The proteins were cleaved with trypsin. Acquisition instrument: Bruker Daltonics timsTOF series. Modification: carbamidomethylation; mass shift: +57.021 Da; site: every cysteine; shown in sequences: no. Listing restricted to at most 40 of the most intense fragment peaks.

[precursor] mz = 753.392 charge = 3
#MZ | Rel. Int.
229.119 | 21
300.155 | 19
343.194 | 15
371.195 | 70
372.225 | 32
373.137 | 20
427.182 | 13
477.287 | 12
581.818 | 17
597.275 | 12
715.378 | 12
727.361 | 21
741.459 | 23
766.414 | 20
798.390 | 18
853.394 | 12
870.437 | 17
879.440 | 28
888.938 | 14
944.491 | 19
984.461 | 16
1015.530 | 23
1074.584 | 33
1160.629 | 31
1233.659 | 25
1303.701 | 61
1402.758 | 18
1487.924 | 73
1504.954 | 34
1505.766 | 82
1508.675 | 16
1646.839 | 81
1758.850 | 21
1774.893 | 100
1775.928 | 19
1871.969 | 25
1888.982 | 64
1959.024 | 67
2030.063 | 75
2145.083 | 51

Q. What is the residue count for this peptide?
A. The peptide is 22 residues long.

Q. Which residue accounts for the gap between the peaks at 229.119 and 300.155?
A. The residue mass of alanine (A) is 71.037, which matches the gap of 71.036.

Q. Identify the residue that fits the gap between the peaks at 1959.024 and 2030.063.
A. Observed difference: 71.039. Matching residue: alanine (A). Residue mass: 71.037.

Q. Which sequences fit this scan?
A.
- LDAALQDEVAASEGFLKQPAGK, probability 99%

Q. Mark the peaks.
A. {"y17+": 1774.89, "y16+": 1646.84, "y20+": 2030.06, "b4+": 371.20, "y19+": 1959.02, "y13+": 1303.70, "y21+": 2145.08, "y10+": 1074.58, "y4+": 372.23, "y17-NH3++": 879.44, "y20++": 1015.53, "y7+": 741.46, "b2+": 229.12, "b7+": 727.36, "y15++": 766.41, "int QDE": 373.14, "b3+": 300.16, "y18++": 944.49, "y14+": 1402.76}